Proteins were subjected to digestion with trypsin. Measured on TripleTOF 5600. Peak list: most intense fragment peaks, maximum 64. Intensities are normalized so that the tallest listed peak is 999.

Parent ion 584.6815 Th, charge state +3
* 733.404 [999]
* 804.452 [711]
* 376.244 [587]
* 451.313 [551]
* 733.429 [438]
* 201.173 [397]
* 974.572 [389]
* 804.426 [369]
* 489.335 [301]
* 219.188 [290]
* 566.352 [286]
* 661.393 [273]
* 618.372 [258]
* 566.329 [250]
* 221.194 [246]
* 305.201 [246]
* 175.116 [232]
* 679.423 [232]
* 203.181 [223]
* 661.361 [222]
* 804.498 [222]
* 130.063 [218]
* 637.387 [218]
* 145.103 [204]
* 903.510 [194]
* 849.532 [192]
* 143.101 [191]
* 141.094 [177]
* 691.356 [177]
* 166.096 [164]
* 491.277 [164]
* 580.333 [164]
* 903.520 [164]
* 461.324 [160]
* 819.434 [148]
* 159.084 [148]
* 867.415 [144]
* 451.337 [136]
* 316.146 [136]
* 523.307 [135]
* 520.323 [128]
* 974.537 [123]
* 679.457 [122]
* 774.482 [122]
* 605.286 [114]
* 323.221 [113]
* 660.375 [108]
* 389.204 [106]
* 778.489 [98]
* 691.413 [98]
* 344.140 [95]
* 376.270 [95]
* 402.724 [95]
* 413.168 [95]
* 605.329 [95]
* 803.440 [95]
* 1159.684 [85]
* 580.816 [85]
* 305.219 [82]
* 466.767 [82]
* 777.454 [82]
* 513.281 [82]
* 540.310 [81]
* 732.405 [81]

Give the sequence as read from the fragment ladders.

The neutral mass of the precursor (m/z 584.6815, 3+) is 1751.023 Da.

The y ladder begins at 19.018 (water plus a proton) and is read from the C-terminus:
y1 451.313: +432.295 = K(+304.21)
y2 566.352: +115.039 = D
y3 679.423: +113.071 = L/I
y4 778.489: +99.066 = V
y5 849.532: +71.043 = A
Spacing between the final y ion and MH+: 902.50 = an unread stretch

The b-ion series, read from the N-terminus, with a start of 1.007 (one proton):
b1 376.244: +375.237 = A with the terminal +304.21
b2 489.335: +113.091 = L/I
b3 618.372: +129.037 = E
b4 733.404: +115.032 = D
b5 804.452: +71.048 = A
b6 903.510: +99.058 = V
b7 974.537: +71.027 = A

Result: [iTRAQ8plex]-ALEDAVAVLDK[iTRAQ8plex], 1751.029 Da (calculated). Telling L from I takes more than these masses.

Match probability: 99%
Identified fragments: 451.313 -> y1; 566.352 -> y2; 679.423 -> y3; 778.489 -> y4; 849.532 -> y5; 376.244 -> b1; 489.335 -> b2; 618.372 -> b3; 733.404 -> b4; 804.452 -> b5; 903.510 -> b6; 974.537 -> b7